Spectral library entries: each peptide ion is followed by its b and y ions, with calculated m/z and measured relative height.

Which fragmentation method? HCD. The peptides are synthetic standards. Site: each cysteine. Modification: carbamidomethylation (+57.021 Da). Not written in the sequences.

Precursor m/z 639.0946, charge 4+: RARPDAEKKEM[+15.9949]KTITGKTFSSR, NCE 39
175.119	28	y1+
192.627	8	b3++
262.151	6	y2+
298.667	82	b5++
334.185	3	b6++
349.183	13	y3+
384.247	6	b3+
391.711	5	y7++
398.707	11	b7++
442.235	13	y8++
462.754	15	b8++
486.261	19	b12+++
496.251	27	y4+
498.777	5	y9++
519.944	10	b13+++
526.802	30	b9++
549.301	4	y10++
557.638	5	b14+++
591.321	24	b15+++
591.323	24	b10++
596.326	11	b5+
597.299	66	y5+
725.394	22	y6+
782.416	71	y7+
796.406	4	b7+
883.463	100	y8+
979.522	5	y17++
996.547	42	y9+
1097.595	32	y10+
1225.690	4	y11+

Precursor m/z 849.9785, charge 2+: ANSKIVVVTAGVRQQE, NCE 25
186.087	11	b2+
273.119	14	b3+
276.119	6	y2+
401.214	31	b4+
514.298	72	b5+
560.279	22	y4+
613.367	54	b6+
659.347	9	y5+
712.423	60	b14++
712.435	60	b7+
713.922	14	y13++
716.369	45	y6+
757.438	12	y14++
776.452	26	b15++
787.406	33	y7+
811.504	34	b8+
888.453	88	y8+
912.551	7	b9+
983.588	13	b10+
987.522	90	y9+
1086.590	87	y10+
1185.659	100	y11+
1295.779	7	b13+
1298.743	44	y12+

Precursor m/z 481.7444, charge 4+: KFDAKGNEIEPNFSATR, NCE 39
174.106	1	y3++
175.119	61	y1+
217.622	2	y4++
276.167	30	y2+
276.171	30	b2+
291.156	2	y5++
347.204	85	y3+
391.198	8	b3+
434.236	100	y4+
445.722	20	b8++
462.235	12	b4+
502.264	8	b9++
566.785	6	b10++
581.304	36	y5+
590.330	7	b5+
672.333	3	b12++
695.347	9	y6+
761.394	3	b7+
792.400	5	y7+
890.437	8	b8+
1003.521	4	b9+
1132.563	5	b10+

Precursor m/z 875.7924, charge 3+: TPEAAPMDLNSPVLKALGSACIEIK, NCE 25
147.113	3	y1+
199.108	10	b2+
260.197	3	y2+
328.150	10	b3+
399.187	20	b4+
470.225	42	b5+
595.334	4	y11++
793.453	5	y15++
813.345	3	b8+
818.424	6	b16++
820.423	3	y7+
850.474	3	y16++
877.445	11	y8+
903.477	6	b18++
907.016	6	y17++
964.530	4	y18++
990.529	6	y9+
1030.050	4	y19++
1061.566	8	y10+
1078.576	100	y20++
1114.095	23	y21++
1149.613	10	y22++
1214.135	8	y23++